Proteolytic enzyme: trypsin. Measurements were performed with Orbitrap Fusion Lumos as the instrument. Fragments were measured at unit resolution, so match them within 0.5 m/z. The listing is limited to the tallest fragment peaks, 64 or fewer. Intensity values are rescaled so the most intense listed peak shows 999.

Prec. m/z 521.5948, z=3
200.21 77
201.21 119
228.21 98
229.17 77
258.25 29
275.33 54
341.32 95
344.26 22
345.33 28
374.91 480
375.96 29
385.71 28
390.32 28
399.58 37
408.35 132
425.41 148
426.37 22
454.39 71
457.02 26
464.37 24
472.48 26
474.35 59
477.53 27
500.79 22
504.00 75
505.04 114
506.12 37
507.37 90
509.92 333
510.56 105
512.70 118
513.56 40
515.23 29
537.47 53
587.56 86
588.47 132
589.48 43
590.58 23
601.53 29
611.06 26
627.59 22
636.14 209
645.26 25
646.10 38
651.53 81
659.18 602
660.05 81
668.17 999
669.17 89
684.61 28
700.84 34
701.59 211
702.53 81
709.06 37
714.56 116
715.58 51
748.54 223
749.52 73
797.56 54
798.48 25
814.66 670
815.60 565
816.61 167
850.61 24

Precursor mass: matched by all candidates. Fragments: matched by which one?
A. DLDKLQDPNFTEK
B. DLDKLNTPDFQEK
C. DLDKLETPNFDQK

C. Tally of matched b and y ions: 7 for A, 5 for B and 19 for C.

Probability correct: 99%
Assigned peaks:
201.21 → a2
275.33 → y2
344.26 → b3
374.91 → y6^2+
390.32 → y3
408.35 → b7^2+
425.41 → y7^2+
454.39 → b4-H2O
457.02 → b8^2+
472.48 → b4
505.04 → b9-H2O^2+
537.47 → y4
587.56 → b10^2+
636.14 → b11-H2O^2+
651.53 → y5
659.18 → y11-H2O^2+
668.17 → y11^2+
709.06 → b12^2+
714.56 → b6
715.58 → b6 isotope
748.54 → y6
749.52 → y6 isotope